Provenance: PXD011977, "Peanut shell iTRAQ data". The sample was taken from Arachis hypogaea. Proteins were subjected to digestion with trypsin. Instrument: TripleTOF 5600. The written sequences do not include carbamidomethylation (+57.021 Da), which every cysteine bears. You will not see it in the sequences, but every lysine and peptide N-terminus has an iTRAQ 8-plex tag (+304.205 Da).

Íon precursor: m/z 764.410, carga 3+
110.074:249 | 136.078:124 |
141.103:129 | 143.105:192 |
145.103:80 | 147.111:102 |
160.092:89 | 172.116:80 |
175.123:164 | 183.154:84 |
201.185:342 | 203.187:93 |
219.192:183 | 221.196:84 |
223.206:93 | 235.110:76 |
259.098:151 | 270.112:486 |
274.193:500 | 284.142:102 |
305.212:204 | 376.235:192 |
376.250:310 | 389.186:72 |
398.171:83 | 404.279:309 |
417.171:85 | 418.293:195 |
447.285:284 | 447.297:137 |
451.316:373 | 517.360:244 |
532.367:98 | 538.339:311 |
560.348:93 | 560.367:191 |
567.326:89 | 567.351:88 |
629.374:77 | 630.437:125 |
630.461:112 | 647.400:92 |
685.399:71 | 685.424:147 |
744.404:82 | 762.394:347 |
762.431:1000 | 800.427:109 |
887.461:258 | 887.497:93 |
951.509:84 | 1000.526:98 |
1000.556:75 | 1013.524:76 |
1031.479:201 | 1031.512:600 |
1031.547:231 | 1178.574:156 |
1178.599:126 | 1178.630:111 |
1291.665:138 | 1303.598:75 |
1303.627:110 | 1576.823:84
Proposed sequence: AALSDPGDFLLSDFSK
P(correct): 0.99
Calculated mass: 2290.2306 Da
Share of listed intensity explained: 31%
Neutral mass: 2290.208 Da
Peak annotations: b5 762.431; y1 451.316; b1 376.250; b2 447.285; y5 887.461; b8 1031.547; whole tag 305.212; b3 560.367; y3 685.424; b10 1291.665; b9 1178.599; a3 532.367; b4 647.400; b8-H2O 1013.524; y6 1000.556